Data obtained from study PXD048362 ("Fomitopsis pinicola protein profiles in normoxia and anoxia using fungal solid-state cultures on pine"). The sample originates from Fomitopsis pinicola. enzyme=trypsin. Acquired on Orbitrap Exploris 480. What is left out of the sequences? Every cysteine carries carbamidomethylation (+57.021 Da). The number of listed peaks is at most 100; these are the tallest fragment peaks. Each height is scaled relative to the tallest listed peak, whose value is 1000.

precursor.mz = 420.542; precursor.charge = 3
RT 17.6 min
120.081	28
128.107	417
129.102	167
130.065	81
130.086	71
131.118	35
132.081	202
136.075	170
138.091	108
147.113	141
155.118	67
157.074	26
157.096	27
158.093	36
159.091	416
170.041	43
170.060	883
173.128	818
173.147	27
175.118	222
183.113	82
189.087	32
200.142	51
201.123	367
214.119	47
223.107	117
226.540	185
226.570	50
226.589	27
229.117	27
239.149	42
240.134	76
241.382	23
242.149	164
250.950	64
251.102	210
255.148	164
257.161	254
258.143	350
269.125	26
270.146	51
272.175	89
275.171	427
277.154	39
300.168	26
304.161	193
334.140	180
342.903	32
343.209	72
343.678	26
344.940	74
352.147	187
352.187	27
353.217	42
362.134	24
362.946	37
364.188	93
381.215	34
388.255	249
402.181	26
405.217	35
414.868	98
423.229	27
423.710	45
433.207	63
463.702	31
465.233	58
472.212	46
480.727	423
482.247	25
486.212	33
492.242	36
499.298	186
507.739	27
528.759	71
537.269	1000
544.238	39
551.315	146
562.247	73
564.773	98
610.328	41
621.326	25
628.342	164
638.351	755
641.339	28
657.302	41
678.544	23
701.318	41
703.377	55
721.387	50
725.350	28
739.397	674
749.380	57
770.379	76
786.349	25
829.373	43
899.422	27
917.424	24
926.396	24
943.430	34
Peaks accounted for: 175.118 (y1); 304.161 (y2); 433.207 (y3); 562.247 (y4); 423.710 (y6++); 480.727 (y7++); 537.269 (y8++); 300.168 (b2); 158.093 (y1-NH3); 544.238 (y4-H2O); 701.318 (y5-NH3); 829.373 (y6-NH3); 943.430 (y7-NH3); 472.212 (y7-NH3++); 528.759 (y8-NH3++); 272.175 (a2); 414.868 (p-NH3+++); 159.091 (immonium W)
Putative IDs:
1. WLNQREEER, near certain, 99%
Chemical formula: C53H82N18O18 | Monoisotopic mass: 1258.6054 Da | From protein: FAD/NAD-binding domain-containing protein (FOMPIDRAFT_143501, S8F254) | Order not shown by the fragments: Q4-R5